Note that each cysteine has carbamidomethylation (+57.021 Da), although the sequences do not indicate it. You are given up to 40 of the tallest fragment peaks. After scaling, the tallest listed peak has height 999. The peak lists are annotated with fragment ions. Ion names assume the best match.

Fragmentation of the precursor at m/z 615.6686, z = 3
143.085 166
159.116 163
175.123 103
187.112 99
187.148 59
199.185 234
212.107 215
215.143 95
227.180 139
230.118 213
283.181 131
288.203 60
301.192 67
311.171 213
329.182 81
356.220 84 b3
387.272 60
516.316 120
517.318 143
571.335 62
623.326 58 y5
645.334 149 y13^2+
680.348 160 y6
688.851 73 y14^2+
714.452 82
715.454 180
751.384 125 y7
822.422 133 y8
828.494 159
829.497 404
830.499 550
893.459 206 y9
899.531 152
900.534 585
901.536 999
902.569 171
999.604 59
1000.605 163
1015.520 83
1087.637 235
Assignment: LLELSPDAIAAAGPDHVR
Confidence in the match: 99%
Not ruled out: none
PTMs: none | Elemental formula: C81H133N23O26 | Monoisotopic mass: 1843.9792 Da | Mass error: +2.6 ppm | Share of listed intensity explained: 14% | Cleavages seen: 8 of 17 | Measured neutral mass: 1843.984 Da | Residues whose order the peaks leave open: L1-E3, P6-I9, P14-R18
Looks chimeric with: AASVANVVEVLR (2+), giving 288.20 y2; 329.18 b4; 387.27 y3; 516.32 y4; 714.45 y6; 828.49 y7; 899.53 y8

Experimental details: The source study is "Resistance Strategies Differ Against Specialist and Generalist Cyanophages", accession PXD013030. Digested with trypsin. Fragmentation: HCD; instrument: Q Exactive.